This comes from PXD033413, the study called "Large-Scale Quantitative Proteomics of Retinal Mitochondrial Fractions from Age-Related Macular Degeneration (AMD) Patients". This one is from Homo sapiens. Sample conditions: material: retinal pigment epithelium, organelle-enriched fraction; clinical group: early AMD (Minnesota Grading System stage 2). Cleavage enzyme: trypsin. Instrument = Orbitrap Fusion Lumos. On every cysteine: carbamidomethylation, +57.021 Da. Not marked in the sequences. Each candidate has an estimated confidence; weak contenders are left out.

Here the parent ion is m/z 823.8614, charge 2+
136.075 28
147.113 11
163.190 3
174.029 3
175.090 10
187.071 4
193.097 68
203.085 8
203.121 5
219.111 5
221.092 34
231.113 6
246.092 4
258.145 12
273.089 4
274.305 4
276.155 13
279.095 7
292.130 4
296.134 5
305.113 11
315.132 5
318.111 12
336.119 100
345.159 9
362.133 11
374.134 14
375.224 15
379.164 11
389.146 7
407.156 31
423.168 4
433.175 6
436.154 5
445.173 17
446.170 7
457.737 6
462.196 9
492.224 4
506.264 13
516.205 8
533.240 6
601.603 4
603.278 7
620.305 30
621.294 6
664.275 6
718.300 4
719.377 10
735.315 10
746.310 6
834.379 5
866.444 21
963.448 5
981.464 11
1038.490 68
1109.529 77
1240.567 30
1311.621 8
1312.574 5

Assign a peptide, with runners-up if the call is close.
GYDAMAGDFVNMVEK [99%]

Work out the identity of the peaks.
336.119 b3
1109.529 y10
1038.490 y9
193.097 a2
221.092 b2
407.156 b4
620.305 y5
1240.567 y11
136.075 imm. Y
866.444 y7
375.224 y3
506.264 y4
276.155 y2
258.145 y2-H2O
318.111 b3-H2O
147.113 y1
379.164 a4
981.464 y8
175.090 AM-CO internal
719.377 y6
345.159 VNM internal
203.085 AM internal
603.278 y5-NH3
389.146 b4-H2O
492.224 FVNM internal
246.092 NM internal
187.071 DA internal

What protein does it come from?
60 kDa heat shock protein, mitochondrial (HSPD1, P10809), residues 502 to 516.

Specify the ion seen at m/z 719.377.
What appears at m/z 719.377 is y6, namely the last 6 residues (VNMVEK), charge 1+.